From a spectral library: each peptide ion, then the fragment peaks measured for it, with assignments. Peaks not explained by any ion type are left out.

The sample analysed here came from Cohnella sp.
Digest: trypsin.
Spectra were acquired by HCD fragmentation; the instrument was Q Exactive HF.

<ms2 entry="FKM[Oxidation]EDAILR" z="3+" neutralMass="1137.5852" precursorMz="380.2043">
<x>102.06 120.08 175.12 288.20 401.29 472.33</x>
<rel>153 907 865 999 414 184</rel>
<label>"imm(E)" "imm(F)" "y1" "y2" "y3" "y4"</label>
</ms2>
How sure: 99%

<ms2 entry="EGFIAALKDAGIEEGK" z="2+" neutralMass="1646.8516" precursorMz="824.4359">
<x>120.08 129.10 147.11 204.13 334.14 815.43 818.39 1059.57 1130.61 1201.65</x>
<rel>997 915 794 641 851 999 558 629 906 588</rel>
<label>"imm(F)" "y1-H2O" "y1" "y2" "b3" "precursor-H2O++" "y8" "y10" "y11" "y12"</label>
</ms2>
How sure: 99%

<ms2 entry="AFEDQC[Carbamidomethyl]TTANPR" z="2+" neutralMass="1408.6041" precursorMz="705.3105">
<x>101.07 120.08 175.12 191.12 219.11 272.17 348.16 386.22 457.25 558.30 659.35 819.38 947.45 1062.46 1191.51</x>
<rel>146 372 206 999 924 899 237 355 370 400 620 967 317 819 388</rel>
<label>"imm(Q)" "imm(F)" "y1" "a2" "b2" "y2" "b3" "y3" "y4" "y5" "y6" "y7" "y8" "y9" "y10"</label>
</ms2>
How sure: 99%